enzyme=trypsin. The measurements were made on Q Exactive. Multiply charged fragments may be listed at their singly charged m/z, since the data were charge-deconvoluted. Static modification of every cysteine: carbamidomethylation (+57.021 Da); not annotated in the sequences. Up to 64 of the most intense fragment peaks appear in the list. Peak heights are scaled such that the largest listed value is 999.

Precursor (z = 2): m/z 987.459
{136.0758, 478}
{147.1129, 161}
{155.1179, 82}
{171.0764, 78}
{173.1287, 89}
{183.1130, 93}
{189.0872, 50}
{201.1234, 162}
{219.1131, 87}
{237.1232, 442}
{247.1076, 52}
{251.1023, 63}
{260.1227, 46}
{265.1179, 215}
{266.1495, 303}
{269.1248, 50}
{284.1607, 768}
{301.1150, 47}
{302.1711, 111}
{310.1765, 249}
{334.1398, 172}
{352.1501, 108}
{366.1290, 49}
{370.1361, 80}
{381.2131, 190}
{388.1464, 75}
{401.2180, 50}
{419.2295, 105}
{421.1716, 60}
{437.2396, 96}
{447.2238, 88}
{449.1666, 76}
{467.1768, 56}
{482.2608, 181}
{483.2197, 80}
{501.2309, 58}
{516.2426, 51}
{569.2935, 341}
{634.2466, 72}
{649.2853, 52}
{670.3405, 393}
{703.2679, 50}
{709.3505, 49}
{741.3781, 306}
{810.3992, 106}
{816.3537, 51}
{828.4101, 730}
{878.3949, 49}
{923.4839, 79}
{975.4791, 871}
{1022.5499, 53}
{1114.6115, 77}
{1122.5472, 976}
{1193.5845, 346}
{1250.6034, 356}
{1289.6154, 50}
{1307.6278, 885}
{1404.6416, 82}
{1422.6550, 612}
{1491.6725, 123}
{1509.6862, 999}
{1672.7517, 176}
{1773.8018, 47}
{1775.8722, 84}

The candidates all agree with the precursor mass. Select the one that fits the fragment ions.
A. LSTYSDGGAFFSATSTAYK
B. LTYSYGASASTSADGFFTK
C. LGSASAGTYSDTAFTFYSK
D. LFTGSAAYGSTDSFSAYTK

A.

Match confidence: 99%
Assigned peaks:
  136.0758 immonium Y
  147.1129 y_1
  171.0764 internal-ST-H2O
  173.1287 a_2
  183.1130 b_2-H2O
  189.0872 internal-ST
  201.1234 b_2
  219.1131 internal-AF
  237.1232 internal-TY-CO
  247.1076 internal-TY-H2O
  251.1023 internal-YS
  260.1227 internal-SAT
  265.1179 internal-TY
  284.1607 b_3-H2O
  301.1150 internal-DGGA
  302.1711 b_3
  310.1765 y_2
  334.1398 internal-STY-H2O
  352.1501 internal-STY
  366.1290 internal-YSD
  381.2131 y_3
  447.2238 b_4-H2O
  467.1768 internal-TYSD
  482.2608 y_4
  569.2935 y_5
  649.2853 b_6-H2O
  670.3405 y_6
  741.3781 y_7
  810.3992 y_8-H2O
  828.4101 y_8
  878.3949 y_17-H2O++
  975.4791 y_9
  1122.5472 y_10
  1193.5845 y_11
  1250.6034 y_12
  1289.6154 y_13-H2O
  1307.6278 y_13
  1404.6416 y_14-H2O
  1422.6550 y_14
  1491.6725 y_15-H2O
  1509.6862 y_15
  1672.7517 y_16
  1773.8018 y_17